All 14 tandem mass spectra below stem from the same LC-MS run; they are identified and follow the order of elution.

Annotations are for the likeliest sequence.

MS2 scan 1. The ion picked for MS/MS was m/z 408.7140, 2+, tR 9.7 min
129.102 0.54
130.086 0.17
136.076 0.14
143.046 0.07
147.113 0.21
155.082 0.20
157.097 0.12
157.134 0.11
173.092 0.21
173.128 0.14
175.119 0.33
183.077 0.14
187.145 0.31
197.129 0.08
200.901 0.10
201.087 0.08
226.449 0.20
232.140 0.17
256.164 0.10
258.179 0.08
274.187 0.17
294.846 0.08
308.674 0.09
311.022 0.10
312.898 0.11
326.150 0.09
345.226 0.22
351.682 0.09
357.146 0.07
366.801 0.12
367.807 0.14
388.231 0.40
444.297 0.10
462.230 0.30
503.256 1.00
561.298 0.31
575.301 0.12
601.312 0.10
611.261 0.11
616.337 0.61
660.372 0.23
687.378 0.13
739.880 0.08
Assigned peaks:
y_1	175.119
y_2	274.187
y_3	388.231
y_4	503.256
y_5	616.337
y_5²⁺	308.674
y_6	687.378
b_2	201.087
b_2-H2O	183.077
a_2	173.092
Sequence: EALDNVR, probability 99%

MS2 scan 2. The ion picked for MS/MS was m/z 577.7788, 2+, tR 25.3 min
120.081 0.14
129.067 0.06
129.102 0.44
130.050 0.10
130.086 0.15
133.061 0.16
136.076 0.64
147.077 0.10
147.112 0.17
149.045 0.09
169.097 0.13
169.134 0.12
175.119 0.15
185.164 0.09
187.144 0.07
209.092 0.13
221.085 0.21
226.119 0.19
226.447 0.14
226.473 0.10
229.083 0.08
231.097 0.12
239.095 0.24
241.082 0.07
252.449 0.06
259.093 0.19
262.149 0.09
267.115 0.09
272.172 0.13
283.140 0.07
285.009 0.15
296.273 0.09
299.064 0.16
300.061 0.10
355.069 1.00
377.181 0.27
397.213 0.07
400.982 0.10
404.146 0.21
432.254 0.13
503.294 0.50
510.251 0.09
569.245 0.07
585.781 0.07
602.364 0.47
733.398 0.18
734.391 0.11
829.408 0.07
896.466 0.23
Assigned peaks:
y_1	175.119
y_4	432.254
y_5	503.294
y_6	602.364
y_7	733.398
y_8	896.466
b_2	259.093
b_2-H2O	241.082
b_3-H2O	404.146
a_2	231.097
imm Y	136.076
Sequence: EEYMVASVAR, probability 99%

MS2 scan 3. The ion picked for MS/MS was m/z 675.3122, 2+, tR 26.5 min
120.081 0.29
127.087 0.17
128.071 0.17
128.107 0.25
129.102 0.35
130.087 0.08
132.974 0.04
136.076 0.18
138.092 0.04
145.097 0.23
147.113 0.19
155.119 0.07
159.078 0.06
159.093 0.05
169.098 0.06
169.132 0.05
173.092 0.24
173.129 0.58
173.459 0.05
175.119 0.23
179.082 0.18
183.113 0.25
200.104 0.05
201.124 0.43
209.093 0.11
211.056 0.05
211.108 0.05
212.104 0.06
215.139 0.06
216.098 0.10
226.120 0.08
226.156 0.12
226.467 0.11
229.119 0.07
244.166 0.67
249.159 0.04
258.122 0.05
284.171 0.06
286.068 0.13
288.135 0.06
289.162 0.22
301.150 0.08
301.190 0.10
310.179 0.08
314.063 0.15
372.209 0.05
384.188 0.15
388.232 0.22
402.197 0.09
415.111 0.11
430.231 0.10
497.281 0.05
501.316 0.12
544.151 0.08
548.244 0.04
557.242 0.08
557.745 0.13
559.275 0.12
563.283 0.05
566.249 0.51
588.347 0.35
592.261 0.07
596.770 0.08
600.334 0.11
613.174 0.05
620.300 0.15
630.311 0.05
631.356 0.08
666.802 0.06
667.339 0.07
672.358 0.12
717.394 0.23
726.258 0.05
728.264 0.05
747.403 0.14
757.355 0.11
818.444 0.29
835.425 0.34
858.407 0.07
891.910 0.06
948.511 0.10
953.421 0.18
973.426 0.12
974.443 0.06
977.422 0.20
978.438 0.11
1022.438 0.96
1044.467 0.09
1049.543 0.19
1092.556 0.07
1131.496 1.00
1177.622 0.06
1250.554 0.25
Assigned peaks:
y_1	175.119
y_4	563.283
y_5	620.300
y_6	757.355
y_7	858.407
y_9	1044.467
b_2	159.078
b_9	973.426
b_3-H2O	288.135
parent-NH3²⁺	666.802
imm F	120.081
imm W	159.093
Sequence: GTFADTHGWMAR, probability 90%
Likely co-fragmented peptide: TAQTIYIEADPK, 2+, precursor 675.35. Ions: y_1 147.113, b_2 173.092, y_2 244.166, b_3 301.150, b_4 402.197, y_4 430.231, y_5 559.275, y_6 672.358, y_7 835.425, y_8 948.511

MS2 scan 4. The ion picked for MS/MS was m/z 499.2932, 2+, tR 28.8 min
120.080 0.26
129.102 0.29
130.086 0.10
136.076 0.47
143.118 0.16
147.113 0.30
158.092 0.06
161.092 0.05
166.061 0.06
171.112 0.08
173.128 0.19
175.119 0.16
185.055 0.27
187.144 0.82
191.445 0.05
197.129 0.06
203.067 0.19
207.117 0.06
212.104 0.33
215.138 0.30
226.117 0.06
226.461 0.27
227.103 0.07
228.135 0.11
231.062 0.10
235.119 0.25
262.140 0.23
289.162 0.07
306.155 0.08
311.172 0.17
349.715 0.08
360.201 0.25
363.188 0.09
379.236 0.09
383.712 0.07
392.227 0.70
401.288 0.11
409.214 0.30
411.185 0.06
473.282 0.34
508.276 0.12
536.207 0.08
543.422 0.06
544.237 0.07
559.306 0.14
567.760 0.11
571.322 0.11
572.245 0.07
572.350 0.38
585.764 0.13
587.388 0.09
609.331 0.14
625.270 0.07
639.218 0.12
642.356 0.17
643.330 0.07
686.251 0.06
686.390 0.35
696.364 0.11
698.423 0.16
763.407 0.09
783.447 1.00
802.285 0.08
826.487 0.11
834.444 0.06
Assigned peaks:
y_1	175.119
y_2	289.162
y_3	360.201
y_4	473.282
y_5	572.350
y_6	686.390
y_7	783.447
y_7²⁺	392.227
b_2	215.138
y_1-NH3	158.092
y_7-NH3²⁺	383.712
b_2-H2O	197.129
b_4-NH3	409.214
b_5-NH3	508.276
a_2	187.144
int. PN	212.104
int. PNV	311.172
int. PNVLAN	609.331
Sequence: TIPNVLANR, probability 99%

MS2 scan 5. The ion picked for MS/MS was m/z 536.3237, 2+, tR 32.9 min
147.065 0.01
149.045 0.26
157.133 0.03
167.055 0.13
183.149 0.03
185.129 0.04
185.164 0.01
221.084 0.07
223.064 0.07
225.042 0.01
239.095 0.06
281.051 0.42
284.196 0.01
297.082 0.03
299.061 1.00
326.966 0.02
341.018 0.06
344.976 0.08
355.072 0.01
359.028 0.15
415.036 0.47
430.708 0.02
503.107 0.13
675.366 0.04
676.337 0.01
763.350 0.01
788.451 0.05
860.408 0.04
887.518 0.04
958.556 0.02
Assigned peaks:
y_6	675.366
y_7	788.451
y_8	887.518
y_9	958.556
b_2	185.129
b_3	284.196
a_2	157.133
Sequence: LAVIENLATK, probability 90%

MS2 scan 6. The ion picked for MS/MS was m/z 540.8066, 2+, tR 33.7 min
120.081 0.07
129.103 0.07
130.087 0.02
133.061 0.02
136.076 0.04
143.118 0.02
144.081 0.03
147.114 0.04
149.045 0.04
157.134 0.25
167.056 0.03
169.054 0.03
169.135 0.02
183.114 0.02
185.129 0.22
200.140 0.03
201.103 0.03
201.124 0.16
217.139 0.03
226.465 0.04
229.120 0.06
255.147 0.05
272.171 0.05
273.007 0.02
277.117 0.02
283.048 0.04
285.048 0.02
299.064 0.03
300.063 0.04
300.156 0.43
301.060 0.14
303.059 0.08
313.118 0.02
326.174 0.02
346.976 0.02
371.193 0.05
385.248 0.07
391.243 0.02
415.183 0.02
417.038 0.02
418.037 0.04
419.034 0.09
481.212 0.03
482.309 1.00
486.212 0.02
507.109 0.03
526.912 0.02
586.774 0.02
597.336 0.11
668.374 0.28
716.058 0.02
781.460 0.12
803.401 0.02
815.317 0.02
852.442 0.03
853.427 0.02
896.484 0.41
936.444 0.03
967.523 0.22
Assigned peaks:
y_2	272.171
y_4	482.309
y_5	597.336
y_6	668.374
y_7	781.460
y_8	896.484
y_9	967.523
b_2	185.129
b_3	300.156
y_2-NH3	255.147
y_6-NH3²⁺	326.174
a_2	157.134
int. DI-CO	201.124
int. DI	229.120
int. ADIA	371.193
int. DIAD	415.183
Sequence: IADIADPLPR, probability 99%

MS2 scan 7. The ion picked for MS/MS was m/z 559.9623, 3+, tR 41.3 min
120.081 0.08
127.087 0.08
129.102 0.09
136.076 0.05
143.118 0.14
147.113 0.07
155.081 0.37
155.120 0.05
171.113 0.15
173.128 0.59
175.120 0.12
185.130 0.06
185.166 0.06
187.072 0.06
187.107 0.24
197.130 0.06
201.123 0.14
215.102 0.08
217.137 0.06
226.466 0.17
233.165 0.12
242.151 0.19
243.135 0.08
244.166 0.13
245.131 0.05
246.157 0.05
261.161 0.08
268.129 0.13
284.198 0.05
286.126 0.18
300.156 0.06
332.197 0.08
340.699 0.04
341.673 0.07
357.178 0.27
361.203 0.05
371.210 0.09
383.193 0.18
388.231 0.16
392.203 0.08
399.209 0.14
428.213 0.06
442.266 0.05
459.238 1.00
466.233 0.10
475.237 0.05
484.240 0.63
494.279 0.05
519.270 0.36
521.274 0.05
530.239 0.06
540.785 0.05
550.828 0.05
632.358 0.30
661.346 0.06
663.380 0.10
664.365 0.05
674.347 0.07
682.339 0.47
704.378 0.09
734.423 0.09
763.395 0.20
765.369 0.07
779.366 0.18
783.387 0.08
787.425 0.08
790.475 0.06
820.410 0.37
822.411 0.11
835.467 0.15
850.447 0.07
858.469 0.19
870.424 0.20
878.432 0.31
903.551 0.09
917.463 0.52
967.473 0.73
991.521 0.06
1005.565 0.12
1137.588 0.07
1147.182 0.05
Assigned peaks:
y_1	175.120
y_2	361.203
y_5	682.339
y_5²⁺	341.673
y_6	783.387
y_6²⁺	392.203
y_7	870.424
y_8	967.473
y_8²⁺	484.240
y_9²⁺	540.785
y_10	1137.588
y_12²⁺	661.346
b_3	242.151
b_4	357.178
b_5	428.213
y_6-H2O	765.369
y_6-H2O²⁺	383.193
y_8-H2O²⁺	475.237
int. LGL	284.198
int. LDA	300.156
Sequence: AGLDALGLPSTPSHWR, probability 99%

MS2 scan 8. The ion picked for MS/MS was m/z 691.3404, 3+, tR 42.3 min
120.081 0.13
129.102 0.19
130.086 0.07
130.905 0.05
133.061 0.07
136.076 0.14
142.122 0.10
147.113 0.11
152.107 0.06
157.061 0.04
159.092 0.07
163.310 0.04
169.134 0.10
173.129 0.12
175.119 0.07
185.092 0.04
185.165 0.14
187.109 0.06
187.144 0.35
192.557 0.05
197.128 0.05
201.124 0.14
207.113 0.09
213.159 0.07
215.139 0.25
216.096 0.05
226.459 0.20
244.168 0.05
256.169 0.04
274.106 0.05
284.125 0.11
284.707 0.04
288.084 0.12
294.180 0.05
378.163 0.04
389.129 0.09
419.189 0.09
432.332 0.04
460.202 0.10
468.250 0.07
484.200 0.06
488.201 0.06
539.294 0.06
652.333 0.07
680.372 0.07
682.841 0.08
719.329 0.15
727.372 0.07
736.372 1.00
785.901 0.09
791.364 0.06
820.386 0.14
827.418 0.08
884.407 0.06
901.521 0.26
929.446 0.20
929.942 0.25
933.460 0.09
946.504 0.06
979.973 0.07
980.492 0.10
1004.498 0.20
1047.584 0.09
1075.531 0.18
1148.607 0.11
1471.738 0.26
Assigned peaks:
y_1	175.119
y_3	419.189
y_6	719.329
y_7	820.386
y_8	933.460
y_9	1004.498
y_10	1075.531
y_12²⁺	652.333
y_14	1471.738
y_14²⁺	736.372
y_15²⁺	785.901
y_18²⁺	929.446
y_19²⁺	979.973
b_2	215.139
b_9	884.407
b_17²⁺	827.418
y_14-H2O²⁺	727.372
b_2-H2O	197.128
b_5-H2O	484.200
a_2	187.144
a_3	244.168
int. TGD	274.106
int. PAD	284.125
int. GDD	288.084
int. TGDD	389.129
int. KDED	488.201
y_18²⁺+i	929.942
Sequence: LTGDDVPADLAALTGKDEDR, probability 99%

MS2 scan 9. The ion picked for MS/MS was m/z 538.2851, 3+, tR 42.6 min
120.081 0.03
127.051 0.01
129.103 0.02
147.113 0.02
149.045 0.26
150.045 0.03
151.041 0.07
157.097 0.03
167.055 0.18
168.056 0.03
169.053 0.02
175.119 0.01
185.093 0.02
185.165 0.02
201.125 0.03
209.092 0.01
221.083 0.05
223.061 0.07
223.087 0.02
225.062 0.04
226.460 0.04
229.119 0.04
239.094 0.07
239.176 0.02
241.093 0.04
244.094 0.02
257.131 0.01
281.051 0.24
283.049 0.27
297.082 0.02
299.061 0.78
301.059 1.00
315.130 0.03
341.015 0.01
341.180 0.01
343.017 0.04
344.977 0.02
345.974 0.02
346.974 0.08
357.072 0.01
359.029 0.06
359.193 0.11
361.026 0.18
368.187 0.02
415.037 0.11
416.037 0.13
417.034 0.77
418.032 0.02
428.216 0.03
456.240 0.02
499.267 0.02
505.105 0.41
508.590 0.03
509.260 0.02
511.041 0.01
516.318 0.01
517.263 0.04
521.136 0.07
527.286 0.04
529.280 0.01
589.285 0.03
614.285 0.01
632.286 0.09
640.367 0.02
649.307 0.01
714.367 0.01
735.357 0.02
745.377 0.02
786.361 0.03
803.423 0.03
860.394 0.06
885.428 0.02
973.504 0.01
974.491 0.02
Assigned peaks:
y_1	147.113
y_3	359.193
y_5	517.263
y_6	632.286
y_7	745.377
y_8	860.394
b_4	456.240
b_5	527.286
b_6	640.367
y_1-H2O	129.103
y_3-H2O	341.180
y_6-H2O	614.285
a_2	185.165
Sequence: LVDQALLDLDGTPDK, probability 90%

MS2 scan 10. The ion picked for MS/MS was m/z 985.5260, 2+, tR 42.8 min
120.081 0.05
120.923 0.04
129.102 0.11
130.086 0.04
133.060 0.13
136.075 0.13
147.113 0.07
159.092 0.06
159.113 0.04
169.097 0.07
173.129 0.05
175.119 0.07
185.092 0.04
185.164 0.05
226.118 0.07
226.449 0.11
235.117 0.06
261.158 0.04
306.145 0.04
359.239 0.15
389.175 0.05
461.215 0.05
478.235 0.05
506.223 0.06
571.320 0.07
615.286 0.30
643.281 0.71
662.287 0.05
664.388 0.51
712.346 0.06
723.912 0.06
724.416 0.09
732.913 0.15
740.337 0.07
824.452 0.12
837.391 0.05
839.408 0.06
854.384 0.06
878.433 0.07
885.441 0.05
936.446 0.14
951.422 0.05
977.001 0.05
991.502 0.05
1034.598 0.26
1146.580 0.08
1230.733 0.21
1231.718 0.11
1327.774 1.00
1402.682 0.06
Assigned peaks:
y_1	175.119
y_3	359.239
y_5	571.320
y_8	824.452
y_10	1034.598
y_12	1230.733
y_13	1327.774
y_13²⁺	664.388
y_14²⁺	732.913
b_3	306.145
b_5	506.223
b_6	643.281
b_7	740.337
b_8	837.391
b_9	936.446
b_11	1146.580
y_14-H2O²⁺	723.912
y_14-NH3²⁺	724.416
a_6	615.286
parent-NH3²⁺	977.001
int. HP	235.117
int. EHPP	461.215
imm Y	136.075
Sequence: AAYAEHPPVPLPGVPDAIR, probability 99%

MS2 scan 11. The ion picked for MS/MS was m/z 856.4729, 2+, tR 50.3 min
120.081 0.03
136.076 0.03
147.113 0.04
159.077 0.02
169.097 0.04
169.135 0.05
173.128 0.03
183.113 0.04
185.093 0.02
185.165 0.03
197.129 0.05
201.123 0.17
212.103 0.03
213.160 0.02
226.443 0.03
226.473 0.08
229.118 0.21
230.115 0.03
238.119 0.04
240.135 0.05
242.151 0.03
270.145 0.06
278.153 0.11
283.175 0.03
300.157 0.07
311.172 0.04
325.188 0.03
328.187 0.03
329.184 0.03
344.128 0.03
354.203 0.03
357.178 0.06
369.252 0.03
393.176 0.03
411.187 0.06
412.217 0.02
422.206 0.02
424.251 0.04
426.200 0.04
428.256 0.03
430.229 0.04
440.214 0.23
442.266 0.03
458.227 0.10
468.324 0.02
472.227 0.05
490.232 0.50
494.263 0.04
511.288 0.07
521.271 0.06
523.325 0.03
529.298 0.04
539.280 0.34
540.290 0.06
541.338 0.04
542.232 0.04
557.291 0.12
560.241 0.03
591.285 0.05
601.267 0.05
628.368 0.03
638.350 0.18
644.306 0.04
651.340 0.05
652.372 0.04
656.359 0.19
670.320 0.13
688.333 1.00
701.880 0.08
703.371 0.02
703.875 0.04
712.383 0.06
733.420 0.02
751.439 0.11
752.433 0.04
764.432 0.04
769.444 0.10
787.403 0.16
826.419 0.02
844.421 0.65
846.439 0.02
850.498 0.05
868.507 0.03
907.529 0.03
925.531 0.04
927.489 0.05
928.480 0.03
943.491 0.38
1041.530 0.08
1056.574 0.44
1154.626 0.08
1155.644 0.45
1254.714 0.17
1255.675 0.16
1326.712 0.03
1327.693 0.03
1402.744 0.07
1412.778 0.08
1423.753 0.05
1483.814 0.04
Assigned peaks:
y_1	147.113
y_2	278.153
y_3	393.176
y_4	490.232
y_5	591.285
y_6	688.333
y_7	787.403
y_8	844.421
y_9	943.491
y_10	1056.574
y_11	1155.644
y_12	1254.714
y_14	1412.778
y_15	1483.814
b_2	229.118
b_3	300.157
b_4	357.178
b_5	458.227
b_6	557.291
b_7	656.359
b_8	769.444
b_9	868.507
b_10	925.531
y_4-H2O	472.227
y_6-H2O	670.320
y_8-H2O	826.419
b_5-H2O	440.214
b_6-H2O	539.280
b_7-H2O	638.350
b_8-H2O	751.439
b_9-H2O	850.498
b_10-H2O	907.529
a_2	201.123
a_4	329.184
a_5	430.229
a_6	529.298
a_7	628.368
int. GT	159.077
int. VP-CO	169.135
int. VL-CO	185.165
int. VP	197.129
int. AGT-H2O	212.103
int. VL	213.160
int. AGT	230.115
int. LAG	242.151
int. PDM	344.128
int. VLVG	369.252
int. PTPD	411.187
Sequence: DLAGTVVLVGVPTPDMK, probability 99%

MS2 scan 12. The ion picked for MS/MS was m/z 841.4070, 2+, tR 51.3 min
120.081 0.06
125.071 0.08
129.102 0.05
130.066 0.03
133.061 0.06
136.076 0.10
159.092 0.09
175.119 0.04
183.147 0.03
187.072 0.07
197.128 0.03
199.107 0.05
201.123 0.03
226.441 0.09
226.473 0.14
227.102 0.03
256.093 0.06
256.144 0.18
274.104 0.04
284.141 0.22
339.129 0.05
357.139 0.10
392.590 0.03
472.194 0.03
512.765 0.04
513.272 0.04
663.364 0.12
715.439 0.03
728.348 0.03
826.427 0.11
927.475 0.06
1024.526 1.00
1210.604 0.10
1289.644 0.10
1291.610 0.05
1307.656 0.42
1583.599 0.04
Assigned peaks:
y_1	175.119
y_5	663.364
y_6	826.427
y_7	927.475
y_8	1024.526
y_8²⁺	512.765
y_9	1210.604
y_10	1307.656
b_2	187.072
b_3	274.104
y_10-H2O	1289.644
b_3-H2O	256.093
b_4-H2O	357.139
int. TP	199.107
int. PW-CO	256.144
int. PW	284.141
imm F	120.081
imm Y	136.076
imm W	159.092
Sequence: ADSTPWPTYPLMFR, probability 99%

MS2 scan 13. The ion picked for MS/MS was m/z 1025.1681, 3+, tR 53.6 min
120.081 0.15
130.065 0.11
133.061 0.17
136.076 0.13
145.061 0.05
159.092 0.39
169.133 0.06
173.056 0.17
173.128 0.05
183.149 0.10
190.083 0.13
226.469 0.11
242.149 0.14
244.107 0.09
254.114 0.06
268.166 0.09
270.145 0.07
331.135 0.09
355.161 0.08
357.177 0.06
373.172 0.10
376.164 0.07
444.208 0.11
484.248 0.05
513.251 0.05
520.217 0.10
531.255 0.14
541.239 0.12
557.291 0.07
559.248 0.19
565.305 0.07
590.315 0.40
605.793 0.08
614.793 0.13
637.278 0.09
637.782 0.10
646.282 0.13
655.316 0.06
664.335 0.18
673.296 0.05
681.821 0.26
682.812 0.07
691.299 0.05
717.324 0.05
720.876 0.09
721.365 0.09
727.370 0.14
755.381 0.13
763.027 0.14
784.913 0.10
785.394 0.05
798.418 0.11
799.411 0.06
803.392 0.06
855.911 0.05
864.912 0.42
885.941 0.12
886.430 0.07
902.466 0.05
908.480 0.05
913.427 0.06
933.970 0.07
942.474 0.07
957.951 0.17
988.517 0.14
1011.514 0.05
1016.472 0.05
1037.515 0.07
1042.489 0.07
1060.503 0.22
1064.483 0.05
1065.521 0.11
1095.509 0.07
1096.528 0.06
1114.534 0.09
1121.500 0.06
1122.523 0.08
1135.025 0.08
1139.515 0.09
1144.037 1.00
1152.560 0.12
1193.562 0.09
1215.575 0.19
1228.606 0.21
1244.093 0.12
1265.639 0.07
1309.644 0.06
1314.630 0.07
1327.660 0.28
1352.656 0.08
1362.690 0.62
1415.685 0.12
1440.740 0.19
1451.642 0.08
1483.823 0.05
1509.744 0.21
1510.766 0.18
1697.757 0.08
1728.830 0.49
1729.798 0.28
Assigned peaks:
y_4	565.305
y_7	908.480
y_8	1037.515
y_9	1152.560
y_10	1265.639
y_11	1362.690
y_12	1509.744
y_12²⁺	755.381
b_7	691.299
b_10	1064.483
b_11	1121.500
b_15	1451.642
b_3-H2O	268.166
b_7-H2O	673.296
imm F	120.081
imm Y	136.076
Sequence: ATLGNM(ox)SPEFGSTAAIFPIDEETINYLR, probability 90%

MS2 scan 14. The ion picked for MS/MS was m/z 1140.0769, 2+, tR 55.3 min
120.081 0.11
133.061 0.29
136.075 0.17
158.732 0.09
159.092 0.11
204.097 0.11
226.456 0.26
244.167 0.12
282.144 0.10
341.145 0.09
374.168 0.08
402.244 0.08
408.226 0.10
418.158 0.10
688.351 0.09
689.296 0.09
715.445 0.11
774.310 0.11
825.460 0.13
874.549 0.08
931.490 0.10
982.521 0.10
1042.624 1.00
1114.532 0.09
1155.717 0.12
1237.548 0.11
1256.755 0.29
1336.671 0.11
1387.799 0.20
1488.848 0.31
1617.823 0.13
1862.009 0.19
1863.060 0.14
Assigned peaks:
y_8	874.549
y_10	1042.624
y_11	1155.717
y_12	1256.755
y_13	1387.799
y_14	1488.848
y_17	1862.009
b_4	418.158
b_11	1237.548
imm F	120.081
Sequence: SDNTPFETMTLPATVTATLLR, probability 90%

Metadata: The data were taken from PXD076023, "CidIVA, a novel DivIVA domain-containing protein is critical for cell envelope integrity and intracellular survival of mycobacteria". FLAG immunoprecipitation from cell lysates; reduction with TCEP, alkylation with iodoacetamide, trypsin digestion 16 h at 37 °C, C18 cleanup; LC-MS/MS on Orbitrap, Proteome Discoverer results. Sample details: organism: Mycobacterium smegmatis; material: cell lysate immunoprecipitate; treatment: anti-FLAG pull-down; time: 12 h growth. Enzyme: trypsin. Acquisition: HCD on orbitrap.